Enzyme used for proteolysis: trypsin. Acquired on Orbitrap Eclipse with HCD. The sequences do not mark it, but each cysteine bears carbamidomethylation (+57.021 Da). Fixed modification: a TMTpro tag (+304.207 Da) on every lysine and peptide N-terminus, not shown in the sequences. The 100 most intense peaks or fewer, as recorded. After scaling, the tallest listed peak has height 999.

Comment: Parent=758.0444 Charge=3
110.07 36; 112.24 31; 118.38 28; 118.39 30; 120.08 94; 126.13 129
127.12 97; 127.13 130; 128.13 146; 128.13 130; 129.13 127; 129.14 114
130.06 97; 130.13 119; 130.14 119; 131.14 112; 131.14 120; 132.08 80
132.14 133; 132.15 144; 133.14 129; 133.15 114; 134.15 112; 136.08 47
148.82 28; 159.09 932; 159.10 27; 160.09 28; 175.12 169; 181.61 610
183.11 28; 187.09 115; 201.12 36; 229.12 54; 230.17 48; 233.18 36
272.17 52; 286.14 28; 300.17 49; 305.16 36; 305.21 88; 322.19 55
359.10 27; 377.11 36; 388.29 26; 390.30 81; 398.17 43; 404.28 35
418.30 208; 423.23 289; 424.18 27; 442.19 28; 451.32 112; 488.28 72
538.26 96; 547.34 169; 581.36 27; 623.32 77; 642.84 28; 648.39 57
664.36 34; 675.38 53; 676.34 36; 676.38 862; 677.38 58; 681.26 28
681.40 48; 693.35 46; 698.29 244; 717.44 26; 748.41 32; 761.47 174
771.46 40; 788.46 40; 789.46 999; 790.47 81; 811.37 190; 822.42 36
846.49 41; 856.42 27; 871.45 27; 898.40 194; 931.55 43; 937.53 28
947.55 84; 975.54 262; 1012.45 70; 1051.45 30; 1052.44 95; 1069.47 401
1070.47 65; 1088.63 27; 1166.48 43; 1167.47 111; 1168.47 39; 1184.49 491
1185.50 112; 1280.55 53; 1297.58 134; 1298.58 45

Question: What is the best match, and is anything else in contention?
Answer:
#1 LEELWLDGNSLCDTFR (99%)

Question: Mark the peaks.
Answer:
789.46 b4
159.09 W immonium
676.38 b3
1184.49 y10
1069.47 y9
423.23 y3
975.54 b5
698.29 y5
418.30 b1
898.40 y7
811.37 y6
761.47 a4
175.12 y1
547.34 b2
128.13 reporter ion
132.15 reporter ion
1297.58 y11
132.14 reporter ion
128.13 reporter ion
127.13 reporter ion
133.14 reporter ion
126.13 reporter ion
129.13 reporter ion
131.14 reporter ion
130.14 reporter ion
130.13 reporter ion
129.14 reporter ion
133.15 reporter ion
134.15 reporter ion
131.14 reporter ion
1185.50 y10 isotope
1167.47 y10-NH3
127.12 reporter ion
538.26 y4
1052.44 y9-NH3
120.08 F immonium
305.21 whole tag
947.55 a5
390.30 a1
790.47 b4 isotope
1012.45 y8
1070.47 y9 isotope
677.38 b3 isotope
648.39 a3
322.19 y2
229.12 LD internal
1280.55 y11-NH3
272.17 LW-CO internal
300.17 LW internal
1298.58 y11 isotope
1166.48 y10-H2O
771.46 b4-H2O
1168.47 y10-NH3 isotope
377.11 CDT internal
305.16 y2-NH3
201.12 SL internal
1051.45 y9-H2O
183.11 SL-H2O internal
681.26 y5-NH3
160.09 W immonium isotope
286.14 LDG internal
359.10 CDT-H2O internal
1088.63 b6

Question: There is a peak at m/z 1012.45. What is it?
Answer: The ion at m/z 1012.45 is y8, corresponding to the last 8 residues (NSLCDTFR), charge 1+.